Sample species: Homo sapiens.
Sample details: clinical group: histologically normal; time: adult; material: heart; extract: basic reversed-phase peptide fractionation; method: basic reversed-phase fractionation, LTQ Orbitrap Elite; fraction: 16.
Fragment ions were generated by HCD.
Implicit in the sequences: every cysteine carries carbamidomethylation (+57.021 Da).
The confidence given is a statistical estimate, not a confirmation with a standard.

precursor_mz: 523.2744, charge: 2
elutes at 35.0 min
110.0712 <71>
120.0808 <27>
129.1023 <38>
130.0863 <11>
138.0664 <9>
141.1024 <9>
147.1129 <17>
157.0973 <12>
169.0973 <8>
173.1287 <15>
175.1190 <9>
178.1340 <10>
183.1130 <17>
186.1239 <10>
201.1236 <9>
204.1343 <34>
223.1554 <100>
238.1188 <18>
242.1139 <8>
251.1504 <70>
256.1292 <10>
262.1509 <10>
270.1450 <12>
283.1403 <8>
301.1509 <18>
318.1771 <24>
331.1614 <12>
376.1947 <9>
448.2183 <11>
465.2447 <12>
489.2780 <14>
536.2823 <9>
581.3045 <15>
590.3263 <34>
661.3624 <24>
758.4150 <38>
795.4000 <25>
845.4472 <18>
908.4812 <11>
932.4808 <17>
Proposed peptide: HLSTAAFNGK
Estimated confidence: very strong
Modifications: none | Molecular formula: C46H72N14O14 | Calculated mass: 1044.5352 Da | Intensity explained: 67% | Bonds covered: 7 of 9 | From protein: Ubiquinone biosynthesis monooxygenase COQ6, mitochondrial (COQ6, Q9Y2Z9) | Position in protein: 392-401 | Taxon: Homo sapiens | Precursor neutral mass: 1044.534 Da | Residues whose order the peaks leave open: S3-A5
Peak identities:
110.0712 immonium H
120.0808 immonium F
129.1023 y1-H2O
130.0863 y1-NH3
147.1129 y1
173.1287 LS-CO internal
183.1130 LS-H2O internal
186.1239 y2-H2O
201.1236 LS internal
204.1343 y2
223.1554 a2
251.1504 b2
301.1509 y3-NH3
318.1771 y3
331.1614 STAA internal
448.2183 y4-NH3
465.2447 y4
536.2823 y5
581.3045 b6
795.4000 y8
908.4812 y9